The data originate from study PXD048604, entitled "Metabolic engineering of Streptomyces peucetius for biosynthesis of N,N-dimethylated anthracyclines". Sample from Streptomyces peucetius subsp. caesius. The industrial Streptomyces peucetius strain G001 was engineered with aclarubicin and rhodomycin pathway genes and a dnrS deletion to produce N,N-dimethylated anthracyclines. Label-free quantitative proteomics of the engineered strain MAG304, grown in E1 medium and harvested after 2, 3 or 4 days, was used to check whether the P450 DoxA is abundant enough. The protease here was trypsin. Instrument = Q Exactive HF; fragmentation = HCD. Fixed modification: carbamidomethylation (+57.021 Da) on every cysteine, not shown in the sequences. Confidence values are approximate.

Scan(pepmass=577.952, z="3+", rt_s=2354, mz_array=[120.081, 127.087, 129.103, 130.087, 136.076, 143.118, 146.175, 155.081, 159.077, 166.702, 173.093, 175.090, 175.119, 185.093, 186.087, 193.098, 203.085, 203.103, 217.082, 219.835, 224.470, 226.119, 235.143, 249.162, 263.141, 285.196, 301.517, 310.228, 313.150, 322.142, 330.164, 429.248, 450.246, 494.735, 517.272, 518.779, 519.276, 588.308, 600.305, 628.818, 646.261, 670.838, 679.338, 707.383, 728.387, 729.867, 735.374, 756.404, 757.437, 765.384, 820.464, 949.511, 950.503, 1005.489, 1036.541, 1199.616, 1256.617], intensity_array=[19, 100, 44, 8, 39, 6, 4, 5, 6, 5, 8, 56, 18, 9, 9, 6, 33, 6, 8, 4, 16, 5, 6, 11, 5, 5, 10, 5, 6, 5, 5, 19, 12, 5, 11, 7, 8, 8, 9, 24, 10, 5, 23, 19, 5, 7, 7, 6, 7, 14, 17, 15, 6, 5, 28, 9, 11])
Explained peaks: 175.119 is y1+ +R, 450.246 is y3+ +FQ, 707.383 is y5+ +KE, 820.464 is y6+ +L, 949.511 is y7+ +E, 1036.541 is y8+ +S, 518.779 is y8++, 1199.616 is y9+ +Y, 600.305 is y9++, 1256.617 is y10+ +G, 628.818 is y10++, 679.338 is y11++ +T, 729.867 is y12++ +T, 765.384 is y13++ +A, 203.085 is b2+ +AM, 175.090 is a2+, 155.081 is AT-H2O internal, 159.077 is TG internal, 173.093 is AT internal, 185.093 is TT-H2O internal, 203.103 is TT internal, 217.082 is SE internal, 322.142 is TGY internal, 330.164 is SEL internal, 120.081 is imm F, 136.076 is imm Y, 519.276 is y8++ isotope
Hits:
1. AMATTGYSELKEFQR	high, 99%
PTMs: none
Chemical formula: C75H118N20O25S
Explained intensity: 55%
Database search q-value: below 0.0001
From protein: GuaB3 family IMP dehydrogenase-related protein (OGH68_21810, A0ABY6ID05)
Protein positions: 348-362
Protein's organism: Streptomyces peucetius
Measured neutral mass: 1730.834 Da
Order not shown by the fragments: A1-M2, K11-E12, F13-Q14